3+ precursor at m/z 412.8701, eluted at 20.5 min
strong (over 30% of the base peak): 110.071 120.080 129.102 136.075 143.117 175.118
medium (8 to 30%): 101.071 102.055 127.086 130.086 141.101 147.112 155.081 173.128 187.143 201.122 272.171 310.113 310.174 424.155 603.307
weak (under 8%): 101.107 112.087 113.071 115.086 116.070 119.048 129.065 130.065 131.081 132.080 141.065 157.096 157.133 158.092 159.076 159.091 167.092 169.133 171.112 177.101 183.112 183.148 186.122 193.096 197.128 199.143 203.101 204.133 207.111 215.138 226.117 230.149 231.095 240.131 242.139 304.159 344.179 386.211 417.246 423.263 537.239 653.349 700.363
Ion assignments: y1 +R (175.118), y2 +E (304.159), y3 +L (417.246), y5 +GE (603.307), y6 +P (700.363), b2 +DH[Carbamidomethyl] (310.113), b3 +N (424.155), b4 +I (537.239), y1-NH3 (158.092), E immonium (102.055), H immonium (110.071), R-NH3 immonium (112.087)
Peptide call: DH[Carbamidomethyl]NIPGELER
Match probability: 0.35
Other contenders: [Carbamidomethyl]-DHNIPGELER - 0.30; D[Carbamidomethyl]HNIPGELER - 0.10

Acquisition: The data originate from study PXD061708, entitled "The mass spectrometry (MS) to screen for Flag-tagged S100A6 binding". Taxon: Homo sapiens. The sample: strain: HEK-293T; material: cell lysate; treatment: anti-Flag pull-down of Flag-S100A6; genotype: overexpression of Flag-S100A6; extract: anti-Flag immunoprecipitate, SDS-PAGE gel band. Proteins were cut into peptides with trypsin. Setup: Q Exactive, HCD.